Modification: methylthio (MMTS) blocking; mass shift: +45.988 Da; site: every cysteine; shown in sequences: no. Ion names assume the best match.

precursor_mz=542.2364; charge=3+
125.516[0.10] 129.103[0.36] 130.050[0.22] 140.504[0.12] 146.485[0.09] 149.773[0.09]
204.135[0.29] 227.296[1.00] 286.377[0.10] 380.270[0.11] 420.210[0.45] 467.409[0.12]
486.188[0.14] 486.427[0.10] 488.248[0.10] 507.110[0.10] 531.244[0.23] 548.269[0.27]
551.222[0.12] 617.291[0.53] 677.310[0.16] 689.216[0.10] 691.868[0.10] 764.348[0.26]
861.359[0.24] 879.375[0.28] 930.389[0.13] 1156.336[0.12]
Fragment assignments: 204.135 y2, 420.210 y4, 548.269 y5, 677.310 y6, 764.348 y7, 879.375 y8, 488.248 b5, 617.291 b6, 861.359 b8, 129.103 y1-H2O, 531.244 y5-NH3, 930.389 b9-H2O
ID: KQSSGEEDSEQSEGK - near certain, 99%
Molecular formula: C62H101N19O32
Mass error: +0.8 ppm
Cleavages seen: 8 of 14
Measured neutral mass: 1623.687 Da
Residues the ladder does not order: K1-G5, S12-E13, G14-K15

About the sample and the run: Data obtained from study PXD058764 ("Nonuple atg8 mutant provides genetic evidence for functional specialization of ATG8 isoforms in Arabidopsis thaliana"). Source species: Arabidopsis thaliana. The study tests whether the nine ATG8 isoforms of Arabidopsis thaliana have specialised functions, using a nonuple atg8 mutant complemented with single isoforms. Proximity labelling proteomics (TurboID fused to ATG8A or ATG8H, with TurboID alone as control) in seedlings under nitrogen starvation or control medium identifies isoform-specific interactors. Recorded for this sample: strain: Col-0; material: seedlings, 7-day-old; extract: streptavidin pull-down of biotinylated proteins, on-bead trypsin digest. Protein digestion was performed with trypsin. Spectra were recorded on Orbitrap Exploris 480 using HCD fragmentation.